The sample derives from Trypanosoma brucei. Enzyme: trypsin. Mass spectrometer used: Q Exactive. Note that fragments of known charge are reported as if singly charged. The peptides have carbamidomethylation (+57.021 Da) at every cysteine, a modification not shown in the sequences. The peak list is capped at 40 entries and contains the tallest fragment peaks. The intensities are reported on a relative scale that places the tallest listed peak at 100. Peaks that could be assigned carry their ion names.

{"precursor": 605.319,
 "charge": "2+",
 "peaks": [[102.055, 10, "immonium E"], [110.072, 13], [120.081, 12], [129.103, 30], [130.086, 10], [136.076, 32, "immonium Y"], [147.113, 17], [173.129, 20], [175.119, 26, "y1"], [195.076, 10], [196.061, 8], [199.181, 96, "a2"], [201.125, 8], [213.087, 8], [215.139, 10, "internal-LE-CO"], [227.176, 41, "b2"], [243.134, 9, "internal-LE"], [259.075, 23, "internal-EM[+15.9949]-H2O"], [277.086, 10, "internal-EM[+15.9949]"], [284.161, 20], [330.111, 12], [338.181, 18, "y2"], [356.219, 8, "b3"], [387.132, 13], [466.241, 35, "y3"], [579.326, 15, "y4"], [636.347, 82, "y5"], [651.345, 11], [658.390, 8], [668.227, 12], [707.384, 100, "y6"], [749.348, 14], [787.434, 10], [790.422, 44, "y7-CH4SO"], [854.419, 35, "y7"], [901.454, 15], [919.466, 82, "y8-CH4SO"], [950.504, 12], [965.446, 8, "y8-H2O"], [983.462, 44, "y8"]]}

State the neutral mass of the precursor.
Using (m/z − 1.00728) × 2, the mass is 1208.623 Da.

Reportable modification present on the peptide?
Yes, namely oxidation on M4.

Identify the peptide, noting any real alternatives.
LLEM[+15.9949]AGIQYR (0.99)

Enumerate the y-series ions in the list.
y1, y2, y3, y4, y5, y6, y7 and y8.

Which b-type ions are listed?
b2 and b3.

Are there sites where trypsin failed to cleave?
No site was missed.

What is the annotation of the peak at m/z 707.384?
The peak at m/z 707.384 is y6: the last 6 residues (AGIQYR), charge 1+.